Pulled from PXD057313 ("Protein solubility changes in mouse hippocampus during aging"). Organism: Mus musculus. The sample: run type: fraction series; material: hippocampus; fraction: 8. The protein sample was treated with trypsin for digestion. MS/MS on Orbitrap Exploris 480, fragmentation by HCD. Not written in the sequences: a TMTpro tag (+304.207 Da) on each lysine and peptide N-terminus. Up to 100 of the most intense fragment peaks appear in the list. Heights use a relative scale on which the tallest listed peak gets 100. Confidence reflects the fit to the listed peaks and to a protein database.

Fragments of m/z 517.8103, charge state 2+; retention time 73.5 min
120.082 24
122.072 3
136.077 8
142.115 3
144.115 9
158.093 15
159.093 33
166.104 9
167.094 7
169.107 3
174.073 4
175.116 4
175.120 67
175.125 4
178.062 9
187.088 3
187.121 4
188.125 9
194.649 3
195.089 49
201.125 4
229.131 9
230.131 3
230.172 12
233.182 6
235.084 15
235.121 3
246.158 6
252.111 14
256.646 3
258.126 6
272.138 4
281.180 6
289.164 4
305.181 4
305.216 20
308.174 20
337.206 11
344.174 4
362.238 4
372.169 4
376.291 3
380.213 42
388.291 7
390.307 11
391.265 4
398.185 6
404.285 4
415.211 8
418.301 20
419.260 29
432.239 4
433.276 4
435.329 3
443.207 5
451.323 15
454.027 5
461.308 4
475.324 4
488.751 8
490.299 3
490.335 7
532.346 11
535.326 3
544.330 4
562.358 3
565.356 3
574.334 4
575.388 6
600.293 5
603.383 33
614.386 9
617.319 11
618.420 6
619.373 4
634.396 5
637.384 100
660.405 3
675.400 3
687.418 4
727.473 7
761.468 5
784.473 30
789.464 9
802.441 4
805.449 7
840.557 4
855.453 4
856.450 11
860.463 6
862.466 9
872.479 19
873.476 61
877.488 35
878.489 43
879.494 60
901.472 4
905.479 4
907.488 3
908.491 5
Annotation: y1+ +R (175.12), y2+ +A (246.16), y3+ +W (432.24), y6+ +GGA (617.32), b1+ +L (418.30), b2+ +G (475.32), b3+ +G (532.35), b4+ +A (603.38), b5+ +W (789.46), y1-NH3+ (158.09), y2-NH3+ (229.13), y3-NH3+ (415.21), y5-NH3++ (272.14), y6-NH3+ (600.29), a1+ (390.31), a4+ (575.39), a5+ (761.47), internal GGAW (372.17), Imm-W (159.09), intact tag (305.22)
Call: LGGAWAR
P(correct): 0.99
Other possibilities: none
Modifications: only the fixed ones | Chemical formula: C41[13C]7H76N12[15N]2O11 | Error: +6.5 ppm | Matched intensity: 24% | Bonds covered: 6 of 6 | Source protein: Leucine-rich repeat and fibronectin type-III domain-containing protein 4 (Lrfn4, Q80XU8) | Observed mass: 1033.606 Da | Stretches of unproven order: none